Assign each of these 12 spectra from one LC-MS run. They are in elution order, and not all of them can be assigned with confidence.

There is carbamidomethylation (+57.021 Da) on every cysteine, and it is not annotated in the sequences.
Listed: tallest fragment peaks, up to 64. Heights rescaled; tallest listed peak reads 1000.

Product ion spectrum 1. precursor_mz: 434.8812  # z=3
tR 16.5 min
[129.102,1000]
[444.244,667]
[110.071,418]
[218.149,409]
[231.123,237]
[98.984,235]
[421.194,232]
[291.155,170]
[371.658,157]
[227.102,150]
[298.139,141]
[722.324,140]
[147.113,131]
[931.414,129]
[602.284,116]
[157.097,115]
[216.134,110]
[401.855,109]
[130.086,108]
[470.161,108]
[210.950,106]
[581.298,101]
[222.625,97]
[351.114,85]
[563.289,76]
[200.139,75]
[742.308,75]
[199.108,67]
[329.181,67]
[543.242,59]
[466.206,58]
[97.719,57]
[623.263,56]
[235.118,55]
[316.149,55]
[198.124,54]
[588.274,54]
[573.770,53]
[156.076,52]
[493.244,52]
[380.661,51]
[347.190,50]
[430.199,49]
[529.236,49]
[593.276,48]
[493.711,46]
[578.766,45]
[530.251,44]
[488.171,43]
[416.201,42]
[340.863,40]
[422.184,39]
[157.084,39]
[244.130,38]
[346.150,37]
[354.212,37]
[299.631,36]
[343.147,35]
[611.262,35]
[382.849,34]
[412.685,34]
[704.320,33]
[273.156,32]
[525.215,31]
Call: DKKM(ox)DQPPQ(deam)AK 0.45; alternatively DKKMDQP(ox)PQ(deam)AK 0.40
The fragments leave the site open.
Protein's organism: Homo sapiens
Peak identities for the leading candidate: 129.102 (y1-H2O+), 130.086 (y1-NH3+), 147.113 (y1+), 200.139 (y2-H2O+), 216.134 (a2+), 218.149 (y2+), 222.625 (y4++), 227.102 (b2-NH3+), 244.130 (b2+), 298.139 (internal PQ(deam)A), 329.181 (y3-H2O+), 347.190 (y3+), 354.212 (b3-H2O+), 421.194 (b7-H2O++), 430.199 (b7++), 444.244 (y4+), 466.206 (y8++), 530.251 (y9++), 543.242 (b9++), 578.766 (b10++), 931.414 (y8+)

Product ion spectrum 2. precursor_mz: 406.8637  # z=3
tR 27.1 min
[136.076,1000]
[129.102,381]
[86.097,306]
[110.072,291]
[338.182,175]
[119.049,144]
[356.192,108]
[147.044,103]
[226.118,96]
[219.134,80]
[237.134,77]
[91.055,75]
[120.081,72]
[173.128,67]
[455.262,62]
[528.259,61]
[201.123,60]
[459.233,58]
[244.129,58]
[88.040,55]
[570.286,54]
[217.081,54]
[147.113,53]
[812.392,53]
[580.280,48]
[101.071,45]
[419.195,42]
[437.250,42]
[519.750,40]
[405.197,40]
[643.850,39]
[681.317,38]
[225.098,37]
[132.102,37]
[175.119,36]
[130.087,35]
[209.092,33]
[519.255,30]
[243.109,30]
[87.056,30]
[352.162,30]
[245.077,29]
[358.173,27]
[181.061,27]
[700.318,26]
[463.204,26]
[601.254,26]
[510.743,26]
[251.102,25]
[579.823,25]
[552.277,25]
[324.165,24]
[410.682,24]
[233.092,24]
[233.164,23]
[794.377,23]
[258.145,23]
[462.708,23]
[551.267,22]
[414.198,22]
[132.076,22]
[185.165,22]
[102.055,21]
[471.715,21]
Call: YDKNQDVHSI 0.99
Mods: none; Mass error: +1.3 ppm; Backbone bonds with an ion: 7 of 9; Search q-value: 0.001; Protein's organism: Homo sapiens; Specificity: one end was not made by the enzyme; Residues whose order the peaks leave open: D2-K3, N4-Q5
Peak identities: 86.097 (immonium L/I), 87.056 (immonium N), 88.040 (immonium D), 101.071 (immonium Q), 110.072 (immonium H), 132.102 (y1+), 136.076 (immonium Y), 201.123 (y2-H2O+), 219.134 (y2+), 225.098 (internal HS), 237.134 (internal VH), 243.109 (internal NQ), 244.129 (internal DK), 251.102 (a2+), 324.165 (internal VHS), 338.182 (y3-H2O+), 352.162 (internal DVH), 356.192 (y3+), 358.173 (internal DKN), 437.250 (y4-H2O+), 455.262 (y4+), 519.255 (y9-H2O++), 519.750 (y9-NH3++), 528.259 (y9++), 552.277 (y5-H2O+), 570.286 (y5+), 681.317 (y6-NH3+), 794.377 (y7-H2O+), 812.392 (y7+)

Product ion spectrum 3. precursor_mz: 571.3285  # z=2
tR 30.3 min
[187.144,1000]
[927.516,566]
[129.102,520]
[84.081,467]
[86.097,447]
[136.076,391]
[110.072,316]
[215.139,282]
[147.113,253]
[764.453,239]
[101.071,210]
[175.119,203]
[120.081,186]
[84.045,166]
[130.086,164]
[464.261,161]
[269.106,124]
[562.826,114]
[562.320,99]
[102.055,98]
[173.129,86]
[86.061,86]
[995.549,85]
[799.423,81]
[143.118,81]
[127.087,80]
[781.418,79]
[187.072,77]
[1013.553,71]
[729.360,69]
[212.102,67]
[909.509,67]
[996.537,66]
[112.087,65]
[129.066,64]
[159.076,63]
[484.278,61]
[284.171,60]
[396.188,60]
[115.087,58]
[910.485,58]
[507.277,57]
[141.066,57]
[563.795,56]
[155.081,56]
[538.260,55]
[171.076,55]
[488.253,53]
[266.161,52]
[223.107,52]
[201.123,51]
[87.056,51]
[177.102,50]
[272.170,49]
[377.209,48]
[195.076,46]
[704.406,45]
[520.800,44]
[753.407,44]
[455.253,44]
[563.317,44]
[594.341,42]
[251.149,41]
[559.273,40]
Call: TLYGLRGPHK 0.99
Mods: none; Mass error: +1.8 ppm; Backbone bonds with an ion: 7 of 9; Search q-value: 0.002; Specificity: one end was not made by the enzyme; Residues whose order the peaks leave open: G4-L5, G7-P8
Peak identities: 84.081 (immonium K-NH3), 86.097 (immonium L/I), 110.072 (immonium H), 112.087 (immonium R-NH3), 127.087 (internal GP-CO), 129.102 (y1-H2O+), 130.086 (y1-NH3+), 136.076 (immonium Y), 147.113 (y1+), 155.081 (internal GP), 187.144 (a2+), 215.139 (b2+), 266.161 (y2-H2O+), 284.171 (y2+), 464.261 (y8++), 520.800 (y9++), 562.320 (prec-H2O++), 562.826 (prec-H2O++ iso1), 594.341 (y5+), 704.406 (b6+), 764.453 (y7+), 910.485 (y8-NH3+), 927.516 (y8+), 995.549 (b9+)

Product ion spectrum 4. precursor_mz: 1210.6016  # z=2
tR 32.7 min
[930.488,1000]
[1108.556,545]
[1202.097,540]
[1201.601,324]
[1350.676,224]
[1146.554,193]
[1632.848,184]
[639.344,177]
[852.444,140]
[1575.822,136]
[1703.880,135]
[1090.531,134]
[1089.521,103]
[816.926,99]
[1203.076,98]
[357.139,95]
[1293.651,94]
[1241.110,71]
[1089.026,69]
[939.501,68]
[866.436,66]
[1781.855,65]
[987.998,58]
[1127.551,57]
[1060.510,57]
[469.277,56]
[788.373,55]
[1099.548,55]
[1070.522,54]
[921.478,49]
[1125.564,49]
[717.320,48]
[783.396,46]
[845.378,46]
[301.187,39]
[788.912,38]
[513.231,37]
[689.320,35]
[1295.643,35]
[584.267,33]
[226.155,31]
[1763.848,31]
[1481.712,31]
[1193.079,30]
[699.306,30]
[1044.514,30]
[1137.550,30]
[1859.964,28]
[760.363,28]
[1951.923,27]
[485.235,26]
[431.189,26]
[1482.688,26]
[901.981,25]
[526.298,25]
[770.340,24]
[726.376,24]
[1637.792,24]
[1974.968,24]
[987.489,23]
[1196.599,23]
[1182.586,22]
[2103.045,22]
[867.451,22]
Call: GFP(ox)GADGVAGPKGPAGERGSP(ox)GPAGPK 0.75
Peak identities: 226.155 (y2-H2O+), 301.187 (y3+), 357.139 (internal P(ox)GAD), 469.277 (y5+), 513.231 (internal P(ox)GADGV), 526.298 (y6+), 639.344 (y7+), 689.320 (a8+), 699.306 (b8-H2O+), 717.320 (b8+), 726.376 (y8+), 770.340 (b9-H2O+), 783.396 (y9+), 816.926 (y18++), 845.378 (b10+), 852.444 (y19++), 901.981 (y20++), 930.488 (y21++), 939.501 (y10+), 987.998 (y22++), 1060.510 (b24++), 1070.522 (b12+), 1089.026 (b25++), 1089.521 (b25++ iso1), 1099.548 (y25-H2O++), 1108.556 (y25++), 1125.564 (y12+), 1127.551 (b13+), 1137.550 (b26++), 1196.599 (y13+), 1201.601 (prec-H2O++), 1202.097 (prec-NH3++), 1293.651 (y14+), 1295.643 (b15+), 1350.676 (y15+), 1481.712 (b17+), 1575.822 (y17+), 1632.848 (y18+), 1637.792 (b18+), 1703.880 (y19+), 1763.848 (b20-H2O+), 1781.855 (b20+), 1859.964 (y21+), 1951.923 (b22+), 2103.045 (y24+)

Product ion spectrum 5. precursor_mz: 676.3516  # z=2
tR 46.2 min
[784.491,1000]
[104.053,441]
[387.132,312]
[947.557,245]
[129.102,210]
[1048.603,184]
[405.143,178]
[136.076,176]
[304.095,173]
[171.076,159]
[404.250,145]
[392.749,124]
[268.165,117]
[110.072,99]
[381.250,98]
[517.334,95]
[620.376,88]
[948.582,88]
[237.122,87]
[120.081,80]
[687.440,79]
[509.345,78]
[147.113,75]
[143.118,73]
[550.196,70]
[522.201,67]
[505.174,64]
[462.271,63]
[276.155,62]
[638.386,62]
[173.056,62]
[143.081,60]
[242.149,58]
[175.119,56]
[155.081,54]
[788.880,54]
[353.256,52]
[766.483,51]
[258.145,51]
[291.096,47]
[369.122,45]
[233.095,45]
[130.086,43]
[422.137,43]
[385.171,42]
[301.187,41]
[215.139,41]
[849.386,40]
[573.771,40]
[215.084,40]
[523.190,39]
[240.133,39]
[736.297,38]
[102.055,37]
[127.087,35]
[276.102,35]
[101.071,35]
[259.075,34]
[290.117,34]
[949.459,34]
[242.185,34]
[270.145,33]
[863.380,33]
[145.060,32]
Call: DGMTYPGIIKEK 0.99
Mods: none; Mass error: +2.4 ppm; Backbone bonds with an ion: 9 of 11; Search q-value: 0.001; Protein's organism: Homo sapiens; Specificity: one end was not made by the enzyme; Residues whose order the peaks leave open: D1-G2, G7-I8
Peak identities: 102.055 (immonium E), 104.053 (immonium M), 127.087 (internal PG-CO), 129.102 (y1-H2O+), 130.086 (y1-NH3+), 136.076 (immonium Y), 145.060 (a2+), 147.113 (y1+), 155.081 (internal PG), 173.056 (b2+), 215.084 (internal MT-H2O), 233.095 (internal MT), 242.185 (internal IK), 258.145 (y2-H2O+), 268.165 (internal PGI), 276.102 (a3+), 276.155 (y2+), 290.117 (internal GMT), 304.095 (b3+), 381.250 (internal PGII), 387.132 (b4-H2O+), 392.749 (y7++), 404.250 (y3+), 405.143 (b4+), 509.345 (internal PGIIK), 517.334 (y4+), 550.196 (b5-H2O+), 638.386 (internal PGIIKE), 687.440 (y6+), 766.483 (y7-H2O+), 784.491 (y7+), 947.557 (y8+), 1048.603 (y9+)

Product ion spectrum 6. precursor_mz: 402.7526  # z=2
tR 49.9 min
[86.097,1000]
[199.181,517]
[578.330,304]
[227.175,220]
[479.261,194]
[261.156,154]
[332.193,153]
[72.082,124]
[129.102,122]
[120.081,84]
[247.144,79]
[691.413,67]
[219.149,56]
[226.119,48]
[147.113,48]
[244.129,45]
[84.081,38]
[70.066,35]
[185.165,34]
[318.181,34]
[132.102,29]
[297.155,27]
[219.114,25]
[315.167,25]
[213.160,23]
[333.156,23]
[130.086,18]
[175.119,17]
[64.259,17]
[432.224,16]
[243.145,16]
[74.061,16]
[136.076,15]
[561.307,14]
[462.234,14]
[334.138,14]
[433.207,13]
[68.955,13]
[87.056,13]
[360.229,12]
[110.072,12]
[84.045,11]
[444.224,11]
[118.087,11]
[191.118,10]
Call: LLVFANK 0.70; alternatively LIVFANK 0.25
Leucine and isoleucine cannot be told apart here.
Peak identities for the leading candidate: 72.082 (immonium V), 84.081 (immonium K-NH3), 86.097 (immonium L/I), 87.056 (immonium N), 120.081 (immonium F), 129.102 (y1-H2O+), 130.086 (y1-NH3+), 147.113 (y1+), 185.165 (internal LV-CO), 191.118 (internal FA-CO), 199.181 (a2+), 213.160 (internal LV), 219.114 (internal FA), 219.149 (internal VF-CO), 227.175 (b2+), 243.145 (y2-H2O+), 244.129 (y2-NH3+), 247.144 (internal VF), 261.156 (y2+), 315.167 (y3-NH3+), 318.181 (internal VFA), 332.193 (y3+), 333.156 (internal FAN), 360.229 (internal LVF), 432.224 (internal VFAN), 462.234 (y4-NH3+), 479.261 (y4+), 561.307 (y5-NH3+), 578.330 (y5+), 691.413 (y6+)

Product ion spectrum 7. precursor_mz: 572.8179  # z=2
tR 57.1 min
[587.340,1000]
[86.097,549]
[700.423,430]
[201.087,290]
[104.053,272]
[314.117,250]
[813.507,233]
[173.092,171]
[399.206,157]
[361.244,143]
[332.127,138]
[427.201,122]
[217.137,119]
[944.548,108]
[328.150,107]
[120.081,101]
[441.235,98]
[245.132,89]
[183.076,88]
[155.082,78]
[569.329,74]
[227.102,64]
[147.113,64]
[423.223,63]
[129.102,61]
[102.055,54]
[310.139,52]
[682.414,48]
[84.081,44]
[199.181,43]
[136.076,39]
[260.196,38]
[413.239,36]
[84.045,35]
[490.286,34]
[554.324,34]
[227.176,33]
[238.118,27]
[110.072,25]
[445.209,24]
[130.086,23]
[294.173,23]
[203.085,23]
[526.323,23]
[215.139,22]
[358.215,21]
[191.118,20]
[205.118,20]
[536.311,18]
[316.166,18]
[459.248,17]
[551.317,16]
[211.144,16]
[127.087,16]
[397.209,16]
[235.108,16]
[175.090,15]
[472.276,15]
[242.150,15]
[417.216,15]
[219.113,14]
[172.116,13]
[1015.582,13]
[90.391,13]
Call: EAMLLPETLK 0.99
Mods: none; Mass error: +0.3 ppm; Backbone bonds with an ion: 9 of 9; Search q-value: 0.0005; Protein's organism: Homo sapiens; Specificity: one end was not made by the enzyme; Residues whose order the peaks leave open: none
Peak identities: 84.045 (immonium E-H2O), 84.081 (immonium K-NH3), 86.097 (immonium L/I), 102.055 (a1+), 104.053 (immonium M), 129.102 (y1-H2O+), 130.086 (y1-NH3+), 147.113 (y1+), 173.092 (a2+), 175.090 (internal AM-CO), 183.076 (b2-H2O+), 199.181 (internal LL-CO), 201.087 (b2+), 203.085 (internal AM), 211.144 (internal LP), 215.139 (internal TL), 217.137 (internal ML-CO), 227.102 (internal PE), 227.176 (internal LL), 245.132 (internal ML), 260.196 (y2+), 294.173 (y5++), 310.139 (internal PET-H2O), 314.117 (b3-H2O+), 316.166 (internal AML), 328.150 (internal PET), 332.127 (b3+), 358.215 (internal MLL), 361.244 (y3+), 417.216 (a4+), 427.201 (b4-H2O+), 441.235 (internal LPET), 445.209 (b4+), 472.276 (y4-H2O+), 490.286 (y4+), 569.329 (y5-H2O+), 587.340 (y5+), 682.414 (y6-H2O+), 700.423 (y6+), 813.507 (y7+), 944.548 (y8+), 1015.582 (y9+)

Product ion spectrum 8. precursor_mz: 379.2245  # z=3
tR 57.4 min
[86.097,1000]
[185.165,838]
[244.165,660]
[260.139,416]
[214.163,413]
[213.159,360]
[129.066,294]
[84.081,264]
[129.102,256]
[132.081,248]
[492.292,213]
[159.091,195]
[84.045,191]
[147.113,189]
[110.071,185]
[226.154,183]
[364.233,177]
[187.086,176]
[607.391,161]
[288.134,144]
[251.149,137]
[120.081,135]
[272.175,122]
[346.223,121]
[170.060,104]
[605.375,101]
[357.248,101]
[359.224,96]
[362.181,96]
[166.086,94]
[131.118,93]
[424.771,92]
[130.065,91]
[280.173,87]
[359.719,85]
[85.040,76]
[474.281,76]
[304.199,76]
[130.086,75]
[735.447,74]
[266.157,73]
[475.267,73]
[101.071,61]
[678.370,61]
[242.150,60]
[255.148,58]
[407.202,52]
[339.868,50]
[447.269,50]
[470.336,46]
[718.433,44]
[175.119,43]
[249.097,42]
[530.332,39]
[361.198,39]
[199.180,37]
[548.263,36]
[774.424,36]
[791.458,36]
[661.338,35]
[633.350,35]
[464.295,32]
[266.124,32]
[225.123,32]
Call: TWIQHLIPK 0.99
Mods: none; Mass error: -2.9 ppm; Backbone bonds with an ion: 7 of 8; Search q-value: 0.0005; Protein's organism: Homo sapiens; Specificity: one end was not made by the enzyme; Residues whose order the peaks leave open: T1-W2
Peak identities: 84.045 (immonium Q-NH3), 84.081 (immonium K-NH3), 86.097 (immonium L/I), 101.071 (immonium Q), 110.071 (immonium H), 129.102 (y1-H2O+), 130.086 (y1-NH3+), 147.113 (y1+), 159.091 (immonium W), 226.154 (y2-H2O+), 244.165 (y2+), 260.139 (a2+), 288.134 (b2+), 304.199 (y5++), 357.248 (y3+), 359.719 (y6-NH3++), 364.233 (internal HLI), 424.771 (y7++), 470.336 (y4+), 492.292 (internal IQHL), 607.391 (y5+), 735.447 (y6+)

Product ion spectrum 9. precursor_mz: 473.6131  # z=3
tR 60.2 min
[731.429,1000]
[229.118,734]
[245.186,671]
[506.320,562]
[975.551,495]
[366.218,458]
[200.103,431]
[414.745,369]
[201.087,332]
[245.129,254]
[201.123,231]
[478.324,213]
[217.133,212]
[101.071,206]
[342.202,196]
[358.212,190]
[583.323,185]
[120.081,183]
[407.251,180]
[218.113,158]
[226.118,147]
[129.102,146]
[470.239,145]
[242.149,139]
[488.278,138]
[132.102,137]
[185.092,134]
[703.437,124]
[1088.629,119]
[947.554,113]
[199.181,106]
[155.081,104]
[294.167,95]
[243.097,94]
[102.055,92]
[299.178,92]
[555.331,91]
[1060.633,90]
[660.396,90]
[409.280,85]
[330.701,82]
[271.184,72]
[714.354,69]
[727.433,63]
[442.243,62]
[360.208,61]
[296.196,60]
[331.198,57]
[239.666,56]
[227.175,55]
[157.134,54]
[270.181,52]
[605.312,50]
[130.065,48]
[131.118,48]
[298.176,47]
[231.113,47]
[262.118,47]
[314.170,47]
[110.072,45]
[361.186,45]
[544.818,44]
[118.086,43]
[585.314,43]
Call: RHLVPGAPFLLQA 0.99
Mods: none; Mass error: -1.4 ppm; Backbone bonds with an ion: 9 of 12; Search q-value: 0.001; Specificity: one end was not made by the enzyme; Residues whose order the peaks leave open: R1-H2, P5-G6, Q12-A13
Peak identities: 101.071 (immonium Q), 110.072 (immonium H), 120.081 (immonium F), 155.081 (internal PG), 199.181 (internal LL-CO), 200.103 (y2-H2O+), 201.087 (y2-NH3+), 217.133 (internal PF-CO), 218.113 (y2+), 226.118 (internal PGA), 227.175 (internal LL), 242.149 (internal LQ), 245.129 (internal PF), 294.167 (b2+), 314.170 (y3-NH3+), 330.701 (b6++), 331.198 (y3+), 358.212 (internal PFL), 366.218 (b7++), 407.251 (b3+), 414.745 (b8++), 470.239 (internal PGAPF), 478.324 (a4+), 488.278 (b9++), 506.320 (b4+), 544.818 (b10++), 583.323 (internal PGAPFL), 660.396 (b6+), 703.437 (a7+), 731.429 (b7+), 947.554 (a9+), 975.551 (b9+), 1060.633 (a10+), 1088.629 (b10+)

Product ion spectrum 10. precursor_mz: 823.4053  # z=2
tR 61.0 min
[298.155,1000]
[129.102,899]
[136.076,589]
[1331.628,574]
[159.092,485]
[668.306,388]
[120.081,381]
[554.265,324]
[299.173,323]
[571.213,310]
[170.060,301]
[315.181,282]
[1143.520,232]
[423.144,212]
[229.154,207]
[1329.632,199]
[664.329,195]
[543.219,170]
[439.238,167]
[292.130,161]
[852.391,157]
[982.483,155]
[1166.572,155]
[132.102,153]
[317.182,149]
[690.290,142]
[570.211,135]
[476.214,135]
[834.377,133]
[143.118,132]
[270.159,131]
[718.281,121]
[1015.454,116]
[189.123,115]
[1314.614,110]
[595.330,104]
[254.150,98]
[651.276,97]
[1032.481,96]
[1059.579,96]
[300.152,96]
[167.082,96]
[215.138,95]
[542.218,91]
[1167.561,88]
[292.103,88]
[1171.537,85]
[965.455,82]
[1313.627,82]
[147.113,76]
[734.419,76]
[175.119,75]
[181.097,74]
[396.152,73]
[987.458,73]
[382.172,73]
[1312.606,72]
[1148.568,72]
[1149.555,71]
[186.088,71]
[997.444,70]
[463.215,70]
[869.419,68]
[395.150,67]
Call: WKPPMIDNPSYQGI 0.90
Mods: none; Mass error: -0.6 ppm; Backbone bonds with an ion: 6 of 13; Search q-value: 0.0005; Protein's organism: Homo sapiens; Specificity: one end was not made by the enzyme; Residues whose order the peaks leave open: W1-K2, P3-N8, P9-S10
Peak identities: 132.102 (y1+), 136.076 (immonium Y), 159.092 (immonium W), 189.123 (y2+), 298.155 (b2-NH3+), 299.173 (y3-H2O+), 300.152 (y3-NH3+), 315.181 (b2+), 317.182 (y3+), 439.238 (internal PPMI), 463.215 (y4-NH3+), 476.214 (internal PSYQ), 554.265 (internal PPMID), 664.329 (y6+), 668.306 (internal PPMIDN), 965.455 (b8-NH3+), 982.483 (b8+), 1166.572 (b10+), 1312.606 (b11-NH3+), 1313.627 (y12-H2O+), 1314.614 (y12-NH3+), 1329.632 (b11+), 1331.628 (y12+)

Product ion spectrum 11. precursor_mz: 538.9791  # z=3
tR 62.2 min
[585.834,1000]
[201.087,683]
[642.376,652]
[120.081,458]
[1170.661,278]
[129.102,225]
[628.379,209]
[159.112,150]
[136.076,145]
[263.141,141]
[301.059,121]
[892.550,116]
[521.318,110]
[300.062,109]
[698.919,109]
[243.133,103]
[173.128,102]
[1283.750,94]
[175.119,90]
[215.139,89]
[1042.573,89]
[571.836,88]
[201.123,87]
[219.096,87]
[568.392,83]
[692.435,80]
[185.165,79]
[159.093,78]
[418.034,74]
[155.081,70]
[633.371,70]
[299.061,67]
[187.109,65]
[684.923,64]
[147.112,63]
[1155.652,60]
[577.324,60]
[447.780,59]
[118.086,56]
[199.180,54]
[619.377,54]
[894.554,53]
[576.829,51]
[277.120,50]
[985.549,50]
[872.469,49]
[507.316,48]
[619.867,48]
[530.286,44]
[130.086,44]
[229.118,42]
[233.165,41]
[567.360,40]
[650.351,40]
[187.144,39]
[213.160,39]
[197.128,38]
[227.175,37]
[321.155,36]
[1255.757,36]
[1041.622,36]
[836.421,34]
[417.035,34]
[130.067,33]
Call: KGIIRPGTAFELLEA 0.90
Mods: none; Mass error: +0.9 ppm; Backbone bonds with an ion: 6 of 14; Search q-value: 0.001; Protein's organism: Homo sapiens; Specificity: one end was not made by the enzyme; Residues whose order the peaks leave open: K1-R5, P6-A9, E14-A15
Peak identities: 120.081 (immonium F), 155.081 (internal PG), 199.180 (internal II-CO), 201.087 (y2-H2O+), 215.139 (internal EL-CO), 219.096 (y2+), 227.175 (internal II), 243.133 (internal EL), 277.120 (internal FE), 447.780 (b9++), 521.318 (b10++), 568.392 (b5+), 576.829 (b11-H2O++), 577.324 (b11-NH3++), 585.834 (b11++), 633.371 (b12-H2O++), 642.376 (b12++), 650.351 (y12-NH3++), 698.919 (b13++), 894.554 (b9+), 1041.622 (b10+), 1170.661 (b11+), 1255.757 (a12+), 1283.750 (b12+)

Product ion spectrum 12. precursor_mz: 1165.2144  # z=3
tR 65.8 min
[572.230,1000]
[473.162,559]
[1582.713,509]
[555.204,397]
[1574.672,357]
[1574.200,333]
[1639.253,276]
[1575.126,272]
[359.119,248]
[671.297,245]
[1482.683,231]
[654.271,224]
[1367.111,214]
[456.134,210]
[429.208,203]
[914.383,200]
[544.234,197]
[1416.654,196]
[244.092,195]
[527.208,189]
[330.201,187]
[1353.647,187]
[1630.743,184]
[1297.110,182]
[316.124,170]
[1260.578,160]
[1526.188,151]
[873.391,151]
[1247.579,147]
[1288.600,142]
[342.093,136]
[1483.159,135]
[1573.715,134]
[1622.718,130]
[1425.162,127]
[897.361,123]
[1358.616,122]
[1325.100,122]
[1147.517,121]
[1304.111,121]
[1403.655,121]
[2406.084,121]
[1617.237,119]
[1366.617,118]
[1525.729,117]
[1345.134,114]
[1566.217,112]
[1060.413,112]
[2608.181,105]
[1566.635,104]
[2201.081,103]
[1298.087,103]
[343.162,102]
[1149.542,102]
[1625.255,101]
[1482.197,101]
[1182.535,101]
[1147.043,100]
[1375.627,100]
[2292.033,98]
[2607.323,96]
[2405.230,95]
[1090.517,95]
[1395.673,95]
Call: DNENVVNEYSSELEKHQLYIDETVNSNIPT 0.90
Mods: none; Mass error: +1.3 ppm; Backbone bonds with an ion: 12 of 29; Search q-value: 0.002; Protein's organism: Homo sapiens; Specificity: one end was not made by the enzyme; Residues whose order the peaks leave open: D1-E3, N7-E8, Y9-Y19, I20-D21, N25-N27, P29-T30
Peak identities: 244.092 (internal NE), 316.124 (internal NSN), 330.201 (y3+), 342.093 (b3-NH3+), 343.162 (internal ENV), 359.119 (b3+), 429.208 (internal NSNI), 456.134 (b4-NH3+), 473.162 (b4+), 544.234 (a5+), 555.204 (b5-NH3+), 572.230 (b5+), 654.271 (b6-NH3+), 671.297 (b6+), 897.361 (b8-NH3+), 914.383 (b8+), 1060.413 (b9-NH3+), 1260.578 (b21++), 1325.100 (b22++), 1366.617 (b23-H2O++), 1367.111 (b23-NH3++), 1375.627 (b23++), 1403.655 (y24-NH3++), 1416.654 (b24-NH3++), 1425.162 (b24++), 1573.715 (b27-H2O++), 1574.200 (b27-NH3++), 1582.713 (b27++), 1630.743 (b28-NH3++), 1639.253 (b28++), 2292.033 (b19+)

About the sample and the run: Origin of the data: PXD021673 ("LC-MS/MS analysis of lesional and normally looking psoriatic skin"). The specimen is from Homo sapiens. Punch biopsies homogenised in liquid nitrogen, SDC lysis with TCEP/chloroacetamide, trypsin digestion, SDB-RPS StageTip cleanup; nano-LC on C18 column (55 min gradient), Q Exactive Plus DDA with HCD, label-free MaxQuant quantification. Sample conditions: material: healthy skin; clinical group: healthy volunteer. The protease used was trypsin. Fragmented by HCD.